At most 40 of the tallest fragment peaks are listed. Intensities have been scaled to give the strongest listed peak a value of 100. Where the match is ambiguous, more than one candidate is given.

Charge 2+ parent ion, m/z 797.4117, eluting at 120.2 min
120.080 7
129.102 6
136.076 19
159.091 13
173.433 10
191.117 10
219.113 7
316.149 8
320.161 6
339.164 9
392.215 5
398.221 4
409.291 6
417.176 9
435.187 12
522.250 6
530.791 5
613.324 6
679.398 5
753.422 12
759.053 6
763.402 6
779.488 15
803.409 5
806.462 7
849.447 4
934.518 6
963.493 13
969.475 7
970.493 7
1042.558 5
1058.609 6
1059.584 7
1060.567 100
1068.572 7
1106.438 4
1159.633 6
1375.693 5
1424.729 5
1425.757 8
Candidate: AFTDVPSIQIYSSR[+10.0083] 90%
Explained intensity: 52%; Backbone bonds with an ion: 6 of 13; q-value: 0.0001; Organism: Homo sapiens; Neutral mass: 1592.809 Da; Stretches of unproven order: A1-F2, P6-I8, Q9-I10, Y11-R14
Matched peaks:
120.080 7 imm(F)
129.102 6 ?
136.076 19 imm(Y)
159.091 13 ?
173.433 10 ?
191.117 10 a2+
219.113 7 b2+
316.149 8 internal TDV
320.161 6 b3+
339.164 9 ?
392.215 5 ?
398.221 4 ?
409.291 6 ?
417.176 9 b4-H2O+
435.187 12 b4+
522.250 6 y4+
530.791 5 y9++
613.324 6 ?
679.398 5 ?
753.422 12 ?
759.053 6 ?
763.402 6 y6+
779.488 15 ?
803.409 5 ?
806.462 7 ?
849.447 4 ?
934.518 6 ?
963.493 13 ?
969.475 7 ?
970.493 7 ?
1042.558 5 y9-H2O+
1058.609 6 ?
1059.584 7 ?
1060.567 100 y9+
1068.572 7 ?
1106.438 4 ?
1159.633 6 y10+
1375.693 5 ?
1424.729 5 ?
1425.757 8 ?

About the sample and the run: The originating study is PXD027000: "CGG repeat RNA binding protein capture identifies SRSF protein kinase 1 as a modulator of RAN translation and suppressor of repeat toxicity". The biological source of the sample is Homo sapiens. Experimental condition: strain: HEK293T; material: cells; extract: FLAG pull-down of PP7-tagged RNA. Proteins were subjected to digestion with trypsin. Acquisition details: instrument Orbitrap Fusion, fragmentation HCD.